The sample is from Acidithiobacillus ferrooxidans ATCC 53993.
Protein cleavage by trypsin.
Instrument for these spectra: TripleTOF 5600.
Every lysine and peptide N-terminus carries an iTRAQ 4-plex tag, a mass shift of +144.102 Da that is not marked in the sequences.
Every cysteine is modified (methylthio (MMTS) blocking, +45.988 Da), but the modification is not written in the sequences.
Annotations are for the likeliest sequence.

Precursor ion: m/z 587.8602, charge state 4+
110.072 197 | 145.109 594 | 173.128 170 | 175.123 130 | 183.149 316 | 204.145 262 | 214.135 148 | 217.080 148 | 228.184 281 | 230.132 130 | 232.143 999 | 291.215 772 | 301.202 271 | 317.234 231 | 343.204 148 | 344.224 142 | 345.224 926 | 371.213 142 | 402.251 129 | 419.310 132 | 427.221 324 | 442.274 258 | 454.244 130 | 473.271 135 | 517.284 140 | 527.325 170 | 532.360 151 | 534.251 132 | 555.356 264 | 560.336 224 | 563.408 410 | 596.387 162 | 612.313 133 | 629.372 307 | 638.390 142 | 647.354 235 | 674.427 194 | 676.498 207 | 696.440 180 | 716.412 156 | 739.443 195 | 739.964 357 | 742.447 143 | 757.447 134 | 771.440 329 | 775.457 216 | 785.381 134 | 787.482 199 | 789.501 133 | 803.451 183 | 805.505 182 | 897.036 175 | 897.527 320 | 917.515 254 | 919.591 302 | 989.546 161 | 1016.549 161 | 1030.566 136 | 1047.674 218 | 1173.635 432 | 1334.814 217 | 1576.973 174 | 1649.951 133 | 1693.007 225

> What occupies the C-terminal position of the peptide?
That is lysine (K).

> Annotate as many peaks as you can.
145.11 (tag ion) | 204.15 (a1) | 217.08 (int. TD) | 232.14 (b1) | 291.22 (y1) | 317.23 (a2) | 345.22 (b2) | 442.27 (b3) | 555.36 (b4) | 563.41 (y2) | 596.39 (y6++) | 629.37 (int. LKNE) | 638.39 (b5-H2O) | 676.50 (y3) | 696.44 (y8++) | 739.96 (y9++) | 771.44 (b6) | 789.50 (y10++) | 897.53 (y12++) | 919.59 (y5) | 1693.01 (y11)

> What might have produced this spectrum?
SIPITDVSSLKNELKK, probability 0.99

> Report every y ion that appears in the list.
y1, y2, y3, y5, y6, y8, y9, y10, y11 and y12.